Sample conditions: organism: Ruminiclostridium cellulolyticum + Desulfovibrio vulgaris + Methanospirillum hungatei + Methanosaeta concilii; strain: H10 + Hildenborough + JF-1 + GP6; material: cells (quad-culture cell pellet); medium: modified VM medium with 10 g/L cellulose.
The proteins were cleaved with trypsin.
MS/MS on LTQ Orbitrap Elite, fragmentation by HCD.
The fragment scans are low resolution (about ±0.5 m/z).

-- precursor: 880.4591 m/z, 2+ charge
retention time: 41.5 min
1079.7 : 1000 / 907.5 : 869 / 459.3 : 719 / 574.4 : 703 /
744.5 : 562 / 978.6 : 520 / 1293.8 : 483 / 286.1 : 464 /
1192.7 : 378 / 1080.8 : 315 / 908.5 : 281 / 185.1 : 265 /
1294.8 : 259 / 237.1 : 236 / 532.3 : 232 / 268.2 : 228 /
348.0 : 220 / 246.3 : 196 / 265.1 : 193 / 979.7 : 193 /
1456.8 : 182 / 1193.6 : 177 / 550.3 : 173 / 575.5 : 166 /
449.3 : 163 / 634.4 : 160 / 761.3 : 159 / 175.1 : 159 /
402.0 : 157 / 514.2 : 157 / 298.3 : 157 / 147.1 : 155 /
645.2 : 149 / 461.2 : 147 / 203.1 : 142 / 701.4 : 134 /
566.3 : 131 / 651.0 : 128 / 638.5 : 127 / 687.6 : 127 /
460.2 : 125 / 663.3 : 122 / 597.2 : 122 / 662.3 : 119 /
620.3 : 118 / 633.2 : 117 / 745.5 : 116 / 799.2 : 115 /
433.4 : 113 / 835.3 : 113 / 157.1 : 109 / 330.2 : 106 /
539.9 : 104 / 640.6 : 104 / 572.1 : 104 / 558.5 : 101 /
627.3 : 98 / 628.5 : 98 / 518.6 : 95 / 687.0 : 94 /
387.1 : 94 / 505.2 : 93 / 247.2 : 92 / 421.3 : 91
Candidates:
1. TTTYTLTAYGLDGGVVK (confidence 0.99)
PTMs: none; Molecular formula: C79H126N18O27; Error: -0.2 ppm; Cleavages seen: 13 of 16; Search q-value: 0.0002; Residues whose order the peaks leave open: G13-V15
Matched peaks: 147.1 = y_1; 175.1 = a_2; 203.1 = b_2; 246.3 = y_2; 286.1 = b_3-H2O; 449.3 = b_4-H2O; 459.3 = y_5; 460.2 = y_5 iso1; 550.3 = b_5-H2O; 574.4 = y_6; 575.5 = y_6 iso1; 663.3 = b_6-H2O; 687.6 = y_7; 744.5 = y_8; 745.5 = y_8 iso1; 907.5 = y_9; 908.5 = y_9 iso1; 978.6 = y_10; 979.7 = y_10 iso1; 1079.7 = y_11; 1080.8 = y_11 iso1; 1192.7 = y_12; 1193.6 = y_12 iso1; 1293.8 = y_13; 1294.8 = y_13 iso1; 1456.8 = y_14